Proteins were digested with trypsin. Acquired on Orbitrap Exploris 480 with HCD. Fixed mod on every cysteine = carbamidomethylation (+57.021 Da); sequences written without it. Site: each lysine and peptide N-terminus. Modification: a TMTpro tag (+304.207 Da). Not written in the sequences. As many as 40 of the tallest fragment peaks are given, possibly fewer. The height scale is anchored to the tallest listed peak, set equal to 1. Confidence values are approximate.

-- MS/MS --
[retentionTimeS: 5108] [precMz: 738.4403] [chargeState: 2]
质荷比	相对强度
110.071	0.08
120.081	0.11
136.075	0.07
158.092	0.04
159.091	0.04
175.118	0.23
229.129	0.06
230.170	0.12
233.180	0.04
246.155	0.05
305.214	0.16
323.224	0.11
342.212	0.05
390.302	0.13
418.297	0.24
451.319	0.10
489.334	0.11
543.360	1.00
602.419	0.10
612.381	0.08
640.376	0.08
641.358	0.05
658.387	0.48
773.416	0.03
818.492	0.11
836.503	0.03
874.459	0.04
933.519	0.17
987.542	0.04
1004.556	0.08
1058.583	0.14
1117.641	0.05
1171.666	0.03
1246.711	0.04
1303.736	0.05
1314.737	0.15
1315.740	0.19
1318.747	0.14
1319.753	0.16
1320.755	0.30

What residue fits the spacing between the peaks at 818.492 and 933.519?
The separation is 115.027, consistent with asparagine (N) with deamidation at residue mass 115.027.

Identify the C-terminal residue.
R, that is, arginine.

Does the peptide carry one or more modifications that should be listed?
Yes, list deamidation on N6.

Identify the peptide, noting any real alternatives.
IALTDN[+0.9840]ALIAR, very high

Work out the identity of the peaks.
mz,ion
543.360,y5
658.387,y6
418.297,b1
175.118,y1
933.519,b6
305.214,cleaved tag
1058.583,y10
390.302,a1
489.334,b2
818.492,b5
602.419,b3
1004.556,b7
229.129,y2-NH3
1117.641,b8
342.212,y3-NH3
641.358,y6-NH3
246.155,y2
987.542,y9
158.092,y1-NH3
874.459,y8
773.416,y7